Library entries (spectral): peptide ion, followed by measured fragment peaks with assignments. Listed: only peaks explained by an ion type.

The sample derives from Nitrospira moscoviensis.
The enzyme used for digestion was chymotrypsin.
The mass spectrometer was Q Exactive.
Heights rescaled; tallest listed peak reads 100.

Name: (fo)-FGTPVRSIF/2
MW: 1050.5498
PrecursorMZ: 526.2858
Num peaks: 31
74.061 48 Imm-T
86.097 100 Imm-L/I
120.081 72 Imm-F
131.082 28 int GT-CO
148.076 13 a1+
159.077 5 int GT
166.087 43 y1+
169.134 9 int PV-CO
173.129 4 int SI-CO
176.071 15 b1+
197.129 6 int PV
201.124 4 int SI
205.098 4 a2+
233.093 24 b2+
306.146 7 a3+
316.129 6 b3-H2O+
334.142 7 b3+
353.229 8 int PVR
359.717 6 y6++
440.264 6 int PVRS
522.305 7 y4+
553.347 9 int PVRSI
621.372 11 y5+
686.364 3 b6+
700.409 4 y6-H2O+
701.400 4 y6-NH3+
718.426 85 y6+
745.397 5 a7+
755.379 4 b7-H2O+
773.394 8 b7+
858.487 8 y8-H2O+
Confidence: 90%

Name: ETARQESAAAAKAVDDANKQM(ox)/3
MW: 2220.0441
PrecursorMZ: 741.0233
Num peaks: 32
166.053 23 y1+
200.140 55 int AK
213.087 26 b2-H2O+
243.145 9 int NK
276.102 33 y2-H2O+
277.085 26 y2-NH3+
294.113 25 y2+
422.209 35 y3+
437.208 9 b8++
463.726 9 b9-H2O++
472.726 12 b9++
508.242 15 b10++
536.250 12 y4+
607.294 19 y5+
634.326 24 b13-H2O++
643.325 41 b13++
692.861 12 b14++
722.316 21 y6+
837.338 37 y7+
855.397 13 b8-H2O+
872.417 13 y8-CH4SO+
873.399 32 b8+
916.448 12 a9+
926.423 9 b9-H2O+
936.417 25 y8+
944.445 44 b9+
987.492 19 a10+
1007.452 20 y9+
1015.483 64 b10+
1058.521 38 a11+
1086.522 100 b11+
1214.607 12 b12+
Confidence: 99%

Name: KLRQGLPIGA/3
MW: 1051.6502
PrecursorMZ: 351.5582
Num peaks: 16
84.045 7 Imm-Q-NH3
84.082 39 Imm-K-NH3
86.097 100 Imm-L/I
90.056 99 y1+
101.072 21 Imm-Q
129.066 8 y2-H2O+
147.077 81 y2+
340.218 6 b6-NH3++
348.730 34 b6++
357.215 5 y4+
397.256 18 b7++
455.272 7 int LRQG
470.299 11 y5+
583.367 5 b5+
668.459 16 a6+
696.453 22 b6+
Confidence: 99%

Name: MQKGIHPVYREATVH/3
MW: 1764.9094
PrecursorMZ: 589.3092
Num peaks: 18
136.076 28 Imm-Y
156.077 100 y1+
243.081 9 b2-NH3+
255.146 7 y2+
260.107 14 b2+
299.211 5 int KGI
308.172 15 int GIH
356.192 4 y3+
436.269 12 int KGIH
445.226 5 b4+
536.283 13 y9++
595.813 5 y10-H2O++
604.817 6 y10++
689.871 4 y12++
753.914 8 y13++
875.437 6 y7+
1054.545 5 b9+
1071.561 38 y9+
Confidence: 99%

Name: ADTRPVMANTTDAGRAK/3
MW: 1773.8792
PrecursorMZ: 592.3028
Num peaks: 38
129.103 45 y1-H2O+
130.087 11 y1-NH3+
147.113 8 y1+
159.077 10 a2+
169.134 13 int PV-CO
186.088 10 int AN
187.072 11 b2+
197.129 10 int PV
198.088 11 int NT-H2O
200.139 7 y2-H2O+
216.099 10 int NT
251.659 11 y5++
258.157 9 int TR
285.168 10 int AGR
309.173 8 y6++
359.696 8 y7++
421.713 8 b8++
431.274 28 y4+
444.221 19 b4+
454.278 17 int TRPV
485.287 12 y5-NH3+
502.311 94 y5+
600.314 12 y6-NH3+
612.348 14 a6+
617.338 100 y6+
640.343 44 b6+
700.371 6 y7-H2O+
718.386 59 y7+
743.390 14 a7+
771.386 54 b7+
814.427 22 a8+
819.433 24 y8+
842.419 45 b8+
916.452 8 y9-NH3+
928.471 6 a9+
933.476 12 y9+
956.464 30 b9+
1004.514 6 y10+
Confidence: 99%